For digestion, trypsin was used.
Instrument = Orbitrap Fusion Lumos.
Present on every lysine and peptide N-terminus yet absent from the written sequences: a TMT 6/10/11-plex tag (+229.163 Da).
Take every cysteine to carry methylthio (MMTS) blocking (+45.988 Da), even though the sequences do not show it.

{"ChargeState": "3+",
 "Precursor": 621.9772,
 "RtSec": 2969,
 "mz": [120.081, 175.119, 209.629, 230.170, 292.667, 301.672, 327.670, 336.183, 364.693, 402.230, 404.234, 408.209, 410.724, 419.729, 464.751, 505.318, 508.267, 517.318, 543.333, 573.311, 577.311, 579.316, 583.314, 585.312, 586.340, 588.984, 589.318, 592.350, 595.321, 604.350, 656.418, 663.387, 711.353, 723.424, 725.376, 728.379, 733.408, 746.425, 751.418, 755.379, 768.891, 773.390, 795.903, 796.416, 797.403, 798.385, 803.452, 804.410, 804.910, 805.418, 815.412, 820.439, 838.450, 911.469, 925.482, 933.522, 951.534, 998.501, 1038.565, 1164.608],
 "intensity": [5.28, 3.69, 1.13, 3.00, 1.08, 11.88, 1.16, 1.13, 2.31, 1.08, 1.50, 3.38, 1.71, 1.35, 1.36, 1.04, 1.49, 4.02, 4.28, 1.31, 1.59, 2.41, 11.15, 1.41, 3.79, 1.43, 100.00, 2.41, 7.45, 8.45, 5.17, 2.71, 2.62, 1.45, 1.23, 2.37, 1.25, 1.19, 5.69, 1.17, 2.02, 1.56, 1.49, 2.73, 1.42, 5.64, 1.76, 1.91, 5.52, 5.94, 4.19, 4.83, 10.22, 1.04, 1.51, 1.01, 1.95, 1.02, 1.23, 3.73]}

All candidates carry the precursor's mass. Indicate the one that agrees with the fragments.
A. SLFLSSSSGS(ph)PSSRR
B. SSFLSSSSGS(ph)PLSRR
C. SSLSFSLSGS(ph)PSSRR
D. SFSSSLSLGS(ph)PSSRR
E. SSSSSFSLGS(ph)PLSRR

Answer C: SSLSFSLSGS(ph)PSSRR. b and y ion matches: 5 for A, 6 for B, 10 for C, 7 for D and 3 for E.

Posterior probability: 98%
Fragment annotation: 589.32 precursor-H3PO4(3+); 301.67 y5(2+); 838.45 b6; 604.35 b4; 751.42 b5; 120.08 immonium F; 820.44 b6-H2O; 815.41 y8-H3PO4; 517.32 b3; 586.34 b4-H2O; 1164.61 b10-H3PO4; 175.12 y1; 408.21 y8-H3PO4(2+); 230.17 whole tag; 796.42 b14-H3PO4(2+); 728.38 y7-H3PO4; 364.69 y7-H3PO4(2+); 951.53 b7; 404.23 b2; 508.27 y10-H3PO4(2+); 723.42 a5; 585.31 y5-NH3; 464.75 y9-H3PO4(2+); 733.41 b5-H2O; 725.38 y14-H3PO4(2+); 1038.57 b8; 336.18 y6-H3PO4(2+); 209.63 y3(2+); 292.67 y5-H2O(2+); 933.52 b7-H2O